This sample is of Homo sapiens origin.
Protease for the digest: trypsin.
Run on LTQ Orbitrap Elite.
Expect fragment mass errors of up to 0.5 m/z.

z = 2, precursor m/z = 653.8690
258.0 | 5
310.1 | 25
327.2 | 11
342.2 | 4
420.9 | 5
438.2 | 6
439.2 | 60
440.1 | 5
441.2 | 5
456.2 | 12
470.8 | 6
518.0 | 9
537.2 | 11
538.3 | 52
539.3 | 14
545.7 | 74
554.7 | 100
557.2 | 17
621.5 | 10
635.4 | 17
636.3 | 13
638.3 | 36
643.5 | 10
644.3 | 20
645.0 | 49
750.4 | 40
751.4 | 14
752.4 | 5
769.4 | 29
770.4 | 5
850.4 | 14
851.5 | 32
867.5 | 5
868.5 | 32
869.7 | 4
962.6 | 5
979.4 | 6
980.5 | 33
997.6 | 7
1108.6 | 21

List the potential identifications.
  VVQETVLVEER(+6.02), probability 0.99

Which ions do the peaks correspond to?
554.7: y9 2+
439.2: y3
538.3: y4
645.0: prec-H2O 2+
750.4: y6
638.3: b6-H2O
980.5: y8
851.5: y7
868.5: b8
769.4: b7
310.1: y2 or b3-NH3
1108.6: y9
557.2: b5
850.4: b8-H2O
539.3: y4 isotope
456.2: b4
327.2: b3
997.6: b9
438.2: b4-H2O
979.4: b9-H2O
770.4: b7 isotope
440.1: y3 isotope
962.6: y8-H2O
869.7: b8 isotope

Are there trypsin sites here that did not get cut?
No missed sites.